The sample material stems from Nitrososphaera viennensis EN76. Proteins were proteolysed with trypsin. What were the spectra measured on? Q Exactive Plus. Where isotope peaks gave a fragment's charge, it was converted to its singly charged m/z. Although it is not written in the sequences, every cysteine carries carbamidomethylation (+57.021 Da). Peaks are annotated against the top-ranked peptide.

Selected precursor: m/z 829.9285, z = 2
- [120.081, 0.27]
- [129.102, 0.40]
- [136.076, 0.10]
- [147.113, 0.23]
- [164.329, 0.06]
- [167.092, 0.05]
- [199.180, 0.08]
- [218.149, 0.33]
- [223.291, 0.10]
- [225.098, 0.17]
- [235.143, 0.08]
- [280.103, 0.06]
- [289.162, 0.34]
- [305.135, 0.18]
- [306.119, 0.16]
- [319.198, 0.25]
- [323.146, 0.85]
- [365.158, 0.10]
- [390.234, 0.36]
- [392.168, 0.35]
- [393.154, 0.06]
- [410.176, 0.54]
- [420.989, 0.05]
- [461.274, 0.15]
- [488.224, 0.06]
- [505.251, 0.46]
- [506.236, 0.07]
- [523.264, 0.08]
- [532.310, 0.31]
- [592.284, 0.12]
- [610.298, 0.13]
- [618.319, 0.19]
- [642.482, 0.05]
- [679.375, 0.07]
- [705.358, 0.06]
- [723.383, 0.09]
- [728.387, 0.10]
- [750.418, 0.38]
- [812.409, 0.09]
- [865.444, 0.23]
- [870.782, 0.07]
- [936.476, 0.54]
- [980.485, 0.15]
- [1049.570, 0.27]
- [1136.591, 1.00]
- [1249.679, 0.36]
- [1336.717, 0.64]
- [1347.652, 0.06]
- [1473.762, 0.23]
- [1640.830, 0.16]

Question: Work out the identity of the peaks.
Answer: 147.113: y1, 218.149: y2, 319.198: y3, 390.234: y4, 461.274: y5, 532.310: y6, 679.375: y7, 750.418: y8, 865.444: y9, 936.476: y10, 1049.570: y11, 1136.591: y12, 1249.679: y13, 1336.717: y14, 1473.762: y15, 323.146: b3, 410.176: b4, 523.264: b5, 610.298: b6, 723.383: b7, 980.485: b10, 129.102: y1-H2O, 728.387: y15-H2O++, 305.135: b3-H2O, 306.119: b3-NH3, 392.168: b4-H2O, 393.154: b4-NH3, 505.251: b5-H2O, 506.236: b5-NH3, 592.284: b6-H2O, 705.358: b7-H2O, 225.098: HS internal, 120.081: Imm-F

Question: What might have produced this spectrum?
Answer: ANHSLSLADAFAAATAK, firm, 99%

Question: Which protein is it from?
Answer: PilT protein domain protein (NVIE_009390, A0A060HER6), residues 92 to 108.